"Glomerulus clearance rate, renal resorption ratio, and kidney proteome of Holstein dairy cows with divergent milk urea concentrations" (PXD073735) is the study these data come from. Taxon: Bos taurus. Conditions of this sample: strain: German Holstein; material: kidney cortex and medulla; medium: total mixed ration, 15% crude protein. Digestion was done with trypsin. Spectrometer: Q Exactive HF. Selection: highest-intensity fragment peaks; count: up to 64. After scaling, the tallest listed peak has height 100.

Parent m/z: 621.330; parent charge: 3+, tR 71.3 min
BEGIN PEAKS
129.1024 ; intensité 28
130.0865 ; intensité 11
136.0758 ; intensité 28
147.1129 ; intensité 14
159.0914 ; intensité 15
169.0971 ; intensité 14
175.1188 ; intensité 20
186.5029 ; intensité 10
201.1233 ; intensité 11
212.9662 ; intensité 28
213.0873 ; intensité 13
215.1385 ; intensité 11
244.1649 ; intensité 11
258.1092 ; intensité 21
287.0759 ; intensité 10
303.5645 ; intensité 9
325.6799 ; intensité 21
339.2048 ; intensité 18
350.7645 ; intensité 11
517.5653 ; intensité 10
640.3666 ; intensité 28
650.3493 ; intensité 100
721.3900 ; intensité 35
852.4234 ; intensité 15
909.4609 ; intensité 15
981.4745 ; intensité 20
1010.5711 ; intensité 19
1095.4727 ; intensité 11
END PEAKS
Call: LPAAVSTLQEMAPGTTFK (probable, 90%)
Mods: none; Molecular formula: C83H136N20O26S; Explained intensity: 60%; Cleavages seen: 6 of 17; From protein: 2-oxoadipate dehydrogenase complex component E1 (DHTKD1, A0A3Q1M6S6); Precursor neutral mass: 1860.968 Da; Order not shown by the fragments: L1-T7, L8-Q9, P13-F17
Annotation:
m/z 129.1024: y1-18
m/z 130.0865: y1-17
m/z 147.1129: y1
m/z 169.0971: int. PA
m/z 215.1385: int. TL
m/z 258.1092: int. QE
m/z 325.6799: y6(2+)
m/z 339.2048: int. PAAV
m/z 640.3666: b7
m/z 650.3493: y6
m/z 721.3900: y7
m/z 852.4234: y8
m/z 981.4745: y9